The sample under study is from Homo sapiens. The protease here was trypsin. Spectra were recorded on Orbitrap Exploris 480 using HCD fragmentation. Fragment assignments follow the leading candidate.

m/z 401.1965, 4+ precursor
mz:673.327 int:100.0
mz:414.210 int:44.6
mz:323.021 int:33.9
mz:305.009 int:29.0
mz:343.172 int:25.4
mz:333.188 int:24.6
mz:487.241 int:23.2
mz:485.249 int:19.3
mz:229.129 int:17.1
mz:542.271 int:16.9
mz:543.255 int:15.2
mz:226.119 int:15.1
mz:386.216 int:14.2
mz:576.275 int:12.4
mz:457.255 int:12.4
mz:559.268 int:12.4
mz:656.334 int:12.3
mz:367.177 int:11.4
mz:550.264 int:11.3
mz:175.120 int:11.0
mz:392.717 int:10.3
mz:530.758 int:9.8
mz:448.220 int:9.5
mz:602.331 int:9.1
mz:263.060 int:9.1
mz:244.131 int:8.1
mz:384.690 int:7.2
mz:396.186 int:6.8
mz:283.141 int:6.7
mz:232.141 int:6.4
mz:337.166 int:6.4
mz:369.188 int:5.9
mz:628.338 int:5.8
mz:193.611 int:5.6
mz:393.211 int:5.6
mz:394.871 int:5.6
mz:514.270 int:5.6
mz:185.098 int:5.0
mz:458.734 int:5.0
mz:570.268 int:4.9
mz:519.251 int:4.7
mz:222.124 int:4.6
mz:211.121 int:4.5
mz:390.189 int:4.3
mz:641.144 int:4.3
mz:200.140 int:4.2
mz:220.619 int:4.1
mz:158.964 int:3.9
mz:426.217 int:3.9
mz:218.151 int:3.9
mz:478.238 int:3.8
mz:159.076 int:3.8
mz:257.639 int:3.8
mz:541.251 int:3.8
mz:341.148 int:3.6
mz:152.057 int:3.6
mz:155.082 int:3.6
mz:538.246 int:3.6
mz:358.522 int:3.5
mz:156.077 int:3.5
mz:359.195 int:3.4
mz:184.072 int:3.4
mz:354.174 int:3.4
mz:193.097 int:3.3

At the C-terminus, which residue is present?
Arginine, written R.

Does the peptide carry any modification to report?
No, none to report.

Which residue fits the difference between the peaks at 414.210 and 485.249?
The spacing comes out at 71.039. That corresponds to alanine (A), residue mass 71.037.

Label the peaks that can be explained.
175.120 (y1+) | 232.141 (y2+) | 333.188 (y3+) | 448.220 (y4+) | 519.251 (y5+) | 576.275 (y6+) | 673.327 (y7+) | 337.166 (y7++) | 458.734 (y9++) | 487.241 (y10++) | 530.758 (y11++) | 354.174 (y11+++) | 559.268 (y12++) | 343.172 (b3+) | 414.210 (b4+) | 485.249 (b5+) | 542.271 (b6+) | 478.238 (y10-H2O++) | 550.264 (y12-H2O++) | 211.121 (b2-NH3+) | 386.216 (a4+) | 457.255 (a5+) | 155.082 (internal PG) | 159.076 (internal TG) | 226.119 (internal PGA) | 244.131 (internal DK) | 341.148 (internal PGAD)

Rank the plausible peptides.
1) ARDAAGSGDKPGADTGR - secure

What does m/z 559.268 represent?
The annotation at m/z 559.268 is y12++, which stands for the last 12 residues (GSGDKPGADTGR), charge 2+.

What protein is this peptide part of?
Large ribosomal subunit protein mL53 (MRPL53, Q96EL3), residues 96 to 112.

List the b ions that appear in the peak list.
b3, b4, b5 and b6.